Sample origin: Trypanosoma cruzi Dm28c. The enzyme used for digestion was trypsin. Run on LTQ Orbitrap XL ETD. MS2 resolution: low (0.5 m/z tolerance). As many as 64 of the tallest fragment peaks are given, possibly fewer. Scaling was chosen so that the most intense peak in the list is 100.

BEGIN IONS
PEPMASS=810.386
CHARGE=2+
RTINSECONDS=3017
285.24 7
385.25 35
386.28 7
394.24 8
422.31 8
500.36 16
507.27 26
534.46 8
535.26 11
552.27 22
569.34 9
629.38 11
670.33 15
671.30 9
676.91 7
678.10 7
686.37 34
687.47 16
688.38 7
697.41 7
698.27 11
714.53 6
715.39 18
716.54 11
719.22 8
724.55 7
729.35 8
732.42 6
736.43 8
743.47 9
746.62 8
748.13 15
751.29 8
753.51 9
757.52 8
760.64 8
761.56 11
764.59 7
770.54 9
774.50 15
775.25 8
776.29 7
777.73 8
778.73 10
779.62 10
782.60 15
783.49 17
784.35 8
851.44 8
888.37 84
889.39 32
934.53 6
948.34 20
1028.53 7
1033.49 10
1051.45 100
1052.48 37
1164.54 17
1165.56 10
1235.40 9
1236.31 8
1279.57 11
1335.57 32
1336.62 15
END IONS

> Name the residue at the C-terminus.
R = arginine.

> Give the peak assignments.
y3 (385.25), y4 (500.36), y5 (629.38), y6 (686.37), y8 (888.37), y9 (1051.45), y10 (1164.54), y12 (1335.57), y14^2 (753.51), b3 (285.24), b6 (569.34), b7 (732.42), b9 (934.53), b12 (1235.40), y9-H2O (1033.49), b6-NH3 (552.27), b7-NH3 (715.39), y3 iso1 (386.28), y6 iso1 (687.47), y8 iso1 (889.39), y9 iso1 (1052.48), y10 iso1 (1165.56), b12 iso1 (1236.31), y12 iso1 (1336.62)

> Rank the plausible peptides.
NGLGNLYSDGEDPIR (confidence 99%)

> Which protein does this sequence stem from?
Amino acid transporter (TCDM_05779, V5BMG4), residues 243 to 257.